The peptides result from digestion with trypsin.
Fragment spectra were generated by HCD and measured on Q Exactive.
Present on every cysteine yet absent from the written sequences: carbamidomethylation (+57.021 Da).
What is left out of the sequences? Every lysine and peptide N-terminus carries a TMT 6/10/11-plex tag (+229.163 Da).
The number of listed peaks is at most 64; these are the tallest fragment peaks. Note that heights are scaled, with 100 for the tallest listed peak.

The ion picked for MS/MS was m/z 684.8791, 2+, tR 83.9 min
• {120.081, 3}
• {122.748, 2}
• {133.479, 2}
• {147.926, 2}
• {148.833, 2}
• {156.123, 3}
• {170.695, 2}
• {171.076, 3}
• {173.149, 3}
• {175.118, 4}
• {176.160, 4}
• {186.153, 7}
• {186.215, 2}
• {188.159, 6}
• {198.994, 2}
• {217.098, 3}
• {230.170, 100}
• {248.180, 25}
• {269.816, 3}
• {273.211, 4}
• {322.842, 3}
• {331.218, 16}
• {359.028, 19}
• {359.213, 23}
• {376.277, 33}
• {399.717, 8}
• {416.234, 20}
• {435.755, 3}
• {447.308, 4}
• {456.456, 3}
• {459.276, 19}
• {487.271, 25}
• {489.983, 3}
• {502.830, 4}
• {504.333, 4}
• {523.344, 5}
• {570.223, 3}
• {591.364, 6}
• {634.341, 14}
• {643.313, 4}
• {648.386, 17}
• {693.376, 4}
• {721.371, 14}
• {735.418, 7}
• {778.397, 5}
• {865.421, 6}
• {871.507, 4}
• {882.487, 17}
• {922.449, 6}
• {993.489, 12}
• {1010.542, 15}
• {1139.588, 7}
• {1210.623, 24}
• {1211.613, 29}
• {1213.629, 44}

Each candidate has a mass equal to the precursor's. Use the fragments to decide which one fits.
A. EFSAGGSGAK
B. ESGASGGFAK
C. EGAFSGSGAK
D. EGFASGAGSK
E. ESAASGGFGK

Choice C, EGAFSGSGAK.

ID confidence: very strong, 99%
Fragment assignments:
imm(F)	120.081
whole tag	230.170
a1+	331.218
b1+	359.213
y1+	376.277
b2+	416.234
y2+	447.308
a3+	459.276
b3+	487.271
y3+	504.333
y4+	591.364
b4+	634.341
y5+	648.386
a5+	693.376
b5+	721.371
y6+	735.418
b6+	778.397
b7+	865.421
y7+	882.487
b8+	922.449
b9+	993.489
y9+	1010.542